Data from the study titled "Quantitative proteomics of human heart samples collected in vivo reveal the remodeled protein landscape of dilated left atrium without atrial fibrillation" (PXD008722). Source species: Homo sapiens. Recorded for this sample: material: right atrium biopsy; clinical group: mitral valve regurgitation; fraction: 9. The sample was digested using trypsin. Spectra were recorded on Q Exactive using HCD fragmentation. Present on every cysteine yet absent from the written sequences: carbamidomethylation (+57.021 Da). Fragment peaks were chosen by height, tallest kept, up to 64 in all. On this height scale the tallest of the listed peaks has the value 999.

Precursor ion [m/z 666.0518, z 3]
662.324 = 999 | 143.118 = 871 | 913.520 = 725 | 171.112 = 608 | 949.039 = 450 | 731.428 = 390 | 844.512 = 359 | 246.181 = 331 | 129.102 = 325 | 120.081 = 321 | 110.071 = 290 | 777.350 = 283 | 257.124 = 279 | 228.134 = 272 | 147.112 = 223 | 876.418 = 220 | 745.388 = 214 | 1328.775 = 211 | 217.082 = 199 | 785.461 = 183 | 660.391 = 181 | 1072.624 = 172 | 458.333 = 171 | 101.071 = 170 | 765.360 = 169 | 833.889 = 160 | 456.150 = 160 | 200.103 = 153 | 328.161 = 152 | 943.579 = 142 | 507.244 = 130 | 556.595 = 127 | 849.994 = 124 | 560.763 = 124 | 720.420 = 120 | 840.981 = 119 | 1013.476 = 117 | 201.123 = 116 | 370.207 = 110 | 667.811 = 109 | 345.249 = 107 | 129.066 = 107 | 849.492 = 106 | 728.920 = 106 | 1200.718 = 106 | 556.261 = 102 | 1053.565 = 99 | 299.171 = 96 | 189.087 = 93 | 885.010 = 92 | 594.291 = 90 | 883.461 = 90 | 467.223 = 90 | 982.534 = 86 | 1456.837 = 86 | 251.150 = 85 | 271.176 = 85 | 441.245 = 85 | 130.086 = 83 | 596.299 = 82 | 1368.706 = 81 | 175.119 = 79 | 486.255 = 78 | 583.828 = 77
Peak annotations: {"101.07": "immonium Q", "129.07": "internal AG", "129.10": "y1-H2O", "130.09": "y1-NH3", "143.12": "a2", "147.11": "y1", "171.11": "b2", "200.10": "internal AQ", "228.13": "b3", "246.18": "y2", "257.12": "internal GAQ", "271.18": "a4", "299.17": "b4", "328.16": "internal AGAQ", "345.25": "y3", "370.21": "internal QIQ", "441.25": "internal AQIQ", "458.33": "y4", "660.39": "y6", "728.92": "y14^2+", "731.43": "y7", "785.46": "y15^2+", "840.98": "y16-NH3^2+", "844.51": "y8", "849.49": "y16^2+", "849.99": "y16^2+ M+1", "885.01": "y17^2+", "913.52": "y18^2+", "943.58": "y9", "949.04": "y19^2+", "1053.57": "b11", "1072.62": "y10", "1200.72": "y11", "1328.78": "y13", "1456.84": "y14"}
Candidates:
- VAGAQIQGAKEVLASDLVVK, 0.99
Formula: C88H154N24O28 | Monoisotopic mass: 1995.1364 Da | Error: -1.4 ppm | Intensity explained: 62% | Cleavages seen: 17 of 19 | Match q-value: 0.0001 | Stretches of unproven order: G8-A9, S15-D16